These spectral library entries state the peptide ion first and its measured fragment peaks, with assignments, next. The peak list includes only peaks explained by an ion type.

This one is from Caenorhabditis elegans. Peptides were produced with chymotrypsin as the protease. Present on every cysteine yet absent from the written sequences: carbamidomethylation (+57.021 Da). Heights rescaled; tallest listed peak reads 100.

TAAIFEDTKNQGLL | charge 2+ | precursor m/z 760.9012
145.0972/27 a2
157.1336/16 int AI-CO
173.0921/91 b2
185.1286/9 int AI
230.1496/6 int TK
243.1086/10 int NQ
244.1294/100 b3
249.1234/6 int FE-CO
277.1185/9 int FE
300.1308/7 int NQG
329.2182/17 a4
357.2134/12 b4
392.1460/7 int FED
413.2146/5 int NQGL
493.1942/6 int FEDT
672.4037/8 y6
773.4532/8 y7
888.4808/9 y8
1017.5269/6 y9
1147.5669/8 y10-NH3
1164.5930/19 y10
Est. probability: 0.99